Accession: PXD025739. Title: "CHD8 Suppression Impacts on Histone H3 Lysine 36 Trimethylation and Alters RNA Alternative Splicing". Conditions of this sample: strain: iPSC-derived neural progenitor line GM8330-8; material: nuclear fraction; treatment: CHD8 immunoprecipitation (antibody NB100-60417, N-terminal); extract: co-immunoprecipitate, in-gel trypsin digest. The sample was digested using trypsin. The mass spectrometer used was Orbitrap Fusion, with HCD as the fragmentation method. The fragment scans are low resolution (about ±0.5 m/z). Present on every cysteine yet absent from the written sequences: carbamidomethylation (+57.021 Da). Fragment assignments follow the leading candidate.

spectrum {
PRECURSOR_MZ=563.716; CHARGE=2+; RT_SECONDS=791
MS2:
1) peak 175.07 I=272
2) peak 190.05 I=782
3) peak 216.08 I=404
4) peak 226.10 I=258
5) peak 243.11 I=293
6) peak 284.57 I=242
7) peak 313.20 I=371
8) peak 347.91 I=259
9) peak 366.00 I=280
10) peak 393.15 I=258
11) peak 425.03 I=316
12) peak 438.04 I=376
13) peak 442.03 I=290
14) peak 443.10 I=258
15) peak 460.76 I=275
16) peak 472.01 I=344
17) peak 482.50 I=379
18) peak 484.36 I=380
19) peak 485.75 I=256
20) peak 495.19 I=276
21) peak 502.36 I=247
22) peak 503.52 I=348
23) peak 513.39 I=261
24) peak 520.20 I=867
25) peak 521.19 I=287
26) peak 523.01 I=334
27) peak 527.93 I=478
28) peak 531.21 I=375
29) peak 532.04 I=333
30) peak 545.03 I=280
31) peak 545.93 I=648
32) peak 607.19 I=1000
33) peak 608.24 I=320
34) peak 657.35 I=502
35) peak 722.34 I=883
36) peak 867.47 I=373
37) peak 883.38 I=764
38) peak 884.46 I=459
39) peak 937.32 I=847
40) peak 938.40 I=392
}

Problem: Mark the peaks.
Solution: 175.07 -> y1 | 722.34 -> y7 | 937.32 -> y9 | 190.05 -> b1 | 520.20 -> y5 or b4 | 607.19 -> y6 or b5 | 938.40 -> y9 13C

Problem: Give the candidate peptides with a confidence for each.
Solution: [Acetyl]-M[Oxidation]NTDSGGCAR
Confidence: 0.99

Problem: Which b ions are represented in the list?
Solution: b1.

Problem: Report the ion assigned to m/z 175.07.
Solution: The peak at m/z 175.07 is assigned to y1, which represents the last residue (R), charge 1+.